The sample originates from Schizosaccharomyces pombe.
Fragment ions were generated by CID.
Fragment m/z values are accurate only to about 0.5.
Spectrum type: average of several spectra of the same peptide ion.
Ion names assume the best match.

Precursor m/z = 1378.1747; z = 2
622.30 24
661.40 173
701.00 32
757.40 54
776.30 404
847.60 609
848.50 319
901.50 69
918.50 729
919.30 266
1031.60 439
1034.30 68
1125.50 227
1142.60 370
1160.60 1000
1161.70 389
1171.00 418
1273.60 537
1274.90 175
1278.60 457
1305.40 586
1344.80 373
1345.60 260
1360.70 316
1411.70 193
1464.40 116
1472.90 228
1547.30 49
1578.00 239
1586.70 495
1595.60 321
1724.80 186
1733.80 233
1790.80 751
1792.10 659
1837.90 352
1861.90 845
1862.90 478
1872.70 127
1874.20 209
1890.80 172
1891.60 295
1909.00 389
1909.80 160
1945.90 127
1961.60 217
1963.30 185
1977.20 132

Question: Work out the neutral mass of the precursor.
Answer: (m/z − 1.00728) × 2 = 2754.335 Da.

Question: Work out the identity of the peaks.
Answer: y6 (661.40); y7 +D (776.30); y8 +A (847.60); y9 +A (918.50); y10 +L (1031.60); y11 +E (1160.60); y12 +I (1273.60); y13 +A (1344.80); y14 +Q (1472.90); y15 +N (1586.70); y16 +F (1733.80); y17 +G (1790.80); y18 +A (1861.90); y19 +D (1977.20); y23++ (1171.00); y25++ +DV (1278.60); b14 (1411.70); b16 +AI (1595.60); b17 +E (1724.80); b18 +L (1837.90); b19 +A (1909.00); y9-NH3 (901.50); b19-H2O (1890.80); y8 isotope (848.50); y11 isotope (1161.70); y18 isotope (1862.90); b19 isotope (1909.80)

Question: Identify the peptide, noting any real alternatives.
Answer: TVDVSYGGDAGFNQAIELAADTLSNVK - 99%

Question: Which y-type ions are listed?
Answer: y6, y7, y8, y9, y10, y11, y12, y13, y14, y15, y16, y17, y18, y19, y23 and y25.

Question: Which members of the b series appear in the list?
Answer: b14, b16, b17, b18 and b19.